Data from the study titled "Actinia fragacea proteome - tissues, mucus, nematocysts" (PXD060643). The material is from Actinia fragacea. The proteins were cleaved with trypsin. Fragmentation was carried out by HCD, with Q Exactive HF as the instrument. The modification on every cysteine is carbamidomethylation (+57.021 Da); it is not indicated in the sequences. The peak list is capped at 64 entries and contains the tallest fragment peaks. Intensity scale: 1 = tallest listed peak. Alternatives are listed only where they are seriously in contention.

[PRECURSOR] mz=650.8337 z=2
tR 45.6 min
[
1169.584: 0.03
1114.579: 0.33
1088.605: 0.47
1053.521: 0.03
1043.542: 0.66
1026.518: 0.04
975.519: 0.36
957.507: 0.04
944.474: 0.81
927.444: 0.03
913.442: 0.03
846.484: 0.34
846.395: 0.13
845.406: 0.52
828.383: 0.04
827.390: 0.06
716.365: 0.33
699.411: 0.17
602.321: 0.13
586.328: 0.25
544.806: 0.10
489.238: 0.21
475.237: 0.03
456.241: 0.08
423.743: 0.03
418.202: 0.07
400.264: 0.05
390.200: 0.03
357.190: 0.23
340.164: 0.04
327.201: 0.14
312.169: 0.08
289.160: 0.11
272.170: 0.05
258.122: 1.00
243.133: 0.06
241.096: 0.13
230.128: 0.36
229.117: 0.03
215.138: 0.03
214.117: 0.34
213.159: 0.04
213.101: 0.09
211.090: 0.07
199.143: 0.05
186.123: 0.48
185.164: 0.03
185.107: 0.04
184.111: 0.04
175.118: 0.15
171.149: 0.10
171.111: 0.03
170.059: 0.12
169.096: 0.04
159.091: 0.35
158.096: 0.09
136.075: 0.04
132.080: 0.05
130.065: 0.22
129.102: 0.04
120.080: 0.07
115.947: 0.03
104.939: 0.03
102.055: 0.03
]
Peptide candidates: no peptide assigned